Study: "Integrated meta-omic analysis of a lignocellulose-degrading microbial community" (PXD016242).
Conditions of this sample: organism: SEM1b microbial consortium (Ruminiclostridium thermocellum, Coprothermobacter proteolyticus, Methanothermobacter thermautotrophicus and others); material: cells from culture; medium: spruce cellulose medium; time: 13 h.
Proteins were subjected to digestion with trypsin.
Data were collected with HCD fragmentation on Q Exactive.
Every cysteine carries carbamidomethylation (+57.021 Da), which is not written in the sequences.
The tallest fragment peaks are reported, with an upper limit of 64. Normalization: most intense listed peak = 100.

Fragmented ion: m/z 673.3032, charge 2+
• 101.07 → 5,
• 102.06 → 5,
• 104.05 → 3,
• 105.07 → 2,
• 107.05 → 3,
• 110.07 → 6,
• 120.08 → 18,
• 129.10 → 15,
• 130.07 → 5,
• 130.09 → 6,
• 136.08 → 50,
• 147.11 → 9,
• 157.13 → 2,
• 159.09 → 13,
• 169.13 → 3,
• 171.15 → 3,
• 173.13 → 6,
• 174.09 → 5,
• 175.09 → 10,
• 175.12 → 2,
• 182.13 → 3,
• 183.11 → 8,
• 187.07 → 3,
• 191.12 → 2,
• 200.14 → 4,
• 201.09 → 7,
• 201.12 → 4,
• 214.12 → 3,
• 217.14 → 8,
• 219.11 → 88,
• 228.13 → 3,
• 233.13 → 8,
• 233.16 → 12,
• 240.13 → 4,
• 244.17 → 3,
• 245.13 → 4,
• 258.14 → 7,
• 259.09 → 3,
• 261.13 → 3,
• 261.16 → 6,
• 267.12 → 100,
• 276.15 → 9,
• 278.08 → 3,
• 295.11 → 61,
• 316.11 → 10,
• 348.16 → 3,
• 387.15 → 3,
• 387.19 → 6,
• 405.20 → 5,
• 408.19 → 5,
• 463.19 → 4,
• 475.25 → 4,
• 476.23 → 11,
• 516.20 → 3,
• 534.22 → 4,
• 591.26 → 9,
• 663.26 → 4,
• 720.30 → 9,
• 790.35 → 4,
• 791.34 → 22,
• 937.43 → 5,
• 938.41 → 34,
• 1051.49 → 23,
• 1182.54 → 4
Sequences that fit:
#1 YMIFAEDAEQ(deam)K, probability 0.99
Matched intensity: 81%
Bonds covered: 10 of 10
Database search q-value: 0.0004
Protein's organism: Coprothermobacter proteolyticus
Precursor neutral mass: 1344.592 Da
Order not fixed by the main ion series: none
Fragment annotation:
• 101.07 → 5 = n/a,
• 102.06 → 5 = imm. E,
• 104.05 → 3 = imm. M,
• 105.07 → 2 = n/a,
• 107.05 → 3 = n/a,
• 110.07 → 6 = n/a,
• 120.08 → 18 = imm. F,
• 129.10 → 15 = y1-H2O,
• 130.07 → 5 = n/a,
• 130.09 → 6 = y1-NH3,
• 136.08 → 50 = imm. Y,
• 147.11 → 9 = y1,
• 157.13 → 2 = n/a,
• 159.09 → 13 = n/a,
• 169.13 → 3 = n/a,
• 171.15 → 3 = n/a,
• 173.13 → 6 = n/a,
• 174.09 → 5 = n/a,
• 175.09 → 10 = n/a,
• 175.12 → 2 = n/a,
• 182.13 → 3 = n/a,
• 183.11 → 8 = n/a,
• 187.07 → 3 = internal-DA,
• 191.12 → 2 = internal-FA-CO,
• 200.14 → 4 = n/a,
• 201.09 → 7 = internal-AE,
• 201.12 → 4 = n/a,
• 214.12 → 3 = n/a,
• 217.14 → 8 = internal-MI-CO,
• 219.11 → 88 = internal-FA,
• 228.13 → 3 = n/a,
• 233.13 → 8 = n/a,
• 233.16 → 12 = internal-IF-CO,
• 240.13 → 4 = n/a,
• 244.17 → 3 = n/a,
• 245.13 → 4 = internal-MI,
• 258.14 → 7 = y2-H2O,
• 259.09 → 3 = internal-EQ(deam),
• 261.13 → 3 = n/a,
• 261.16 → 6 = internal-IF,
• 267.12 → 100 = a2,
• 276.15 → 9 = y2,
• 278.08 → 3 = n/a,
• 295.11 → 61 = b2,
• 316.11 → 10 = internal-AED,
• 348.16 → 3 = internal-FAE,
• 387.15 → 3 = internal-AEDA,
• 387.19 → 6 = y3-H2O,
• 405.20 → 5 = y3,
• 408.19 → 5 = b3,
• 463.19 → 4 = internal-FAED,
• 475.25 → 4 = n/a,
• 476.23 → 11 = y4,
• 516.20 → 3 = n/a,
• 534.22 → 4 = n/a,
• 591.26 → 9 = y5,
• 663.26 → 4 = n/a,
• 720.30 → 9 = y6,
• 790.35 → 4 = n/a,
• 791.34 → 22 = y7,
• 937.43 → 5 = n/a,
• 938.41 → 34 = y8,
• 1051.49 → 23 = y9,
• 1182.54 → 4 = y10